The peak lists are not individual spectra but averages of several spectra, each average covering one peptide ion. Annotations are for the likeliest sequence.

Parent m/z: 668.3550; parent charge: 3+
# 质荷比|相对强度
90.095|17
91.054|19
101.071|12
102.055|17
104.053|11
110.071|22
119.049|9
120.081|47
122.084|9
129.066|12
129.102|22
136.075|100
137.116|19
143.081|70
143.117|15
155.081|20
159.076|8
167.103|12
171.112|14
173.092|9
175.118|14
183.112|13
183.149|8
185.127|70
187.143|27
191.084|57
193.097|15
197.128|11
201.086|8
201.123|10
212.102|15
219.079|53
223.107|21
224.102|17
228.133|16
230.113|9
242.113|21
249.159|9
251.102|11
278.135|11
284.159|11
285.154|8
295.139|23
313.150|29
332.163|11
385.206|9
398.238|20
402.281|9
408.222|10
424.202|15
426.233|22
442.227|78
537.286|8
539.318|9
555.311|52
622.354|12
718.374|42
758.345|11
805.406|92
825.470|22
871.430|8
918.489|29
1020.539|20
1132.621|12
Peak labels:
185.127  y1
385.206  y3
442.227  y4
555.311  y5
718.374  y6
805.406  y7
918.489  y8
1132.621  y10
219.079  b2
332.163  b3
758.345  b8
871.430  b9
191.084  a2
101.071  int GA-CO
129.066  int GA
143.117  int LG-CO
155.081  int PG
159.076  int SA
171.112  int LG
173.092  int AE-CO
183.112  int LS-H2O
201.086  int AE
201.123  int LS
212.102  int NP
223.107  int SY-CO
224.102  int PGS-H2O
228.133  int LN
242.113  int PGS
251.102  int SY
313.150  int PGSA
426.233  int PGSAL
539.318  int PGSALL
102.055  immonium E
104.053  immonium M
136.075  immonium Y
Candidate sequences: {"SMLNPGSALLTLSYLGAER[Label:13C(6)15N(4)]": "secure, 99%"}
PTMs: a heavy SILAC label on R19
Elemental formula: C81[13C]6H145N19[15N]4O28S
Calculated mass: 2002.0433 Da
Matched intensity: 65%
Bond coverage: 11 of 18
Source protein: Enoyl-[acyl-carrier-protein] reductase [NADH] FabI (fabI, P0AEK4)
Residues: 133-151
Residues the ladder does not order: S1-M2, N4-A8, L10-T11, A17-E18

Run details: Taxonomy: Escherichia coli. Fragmentation mode: HCD.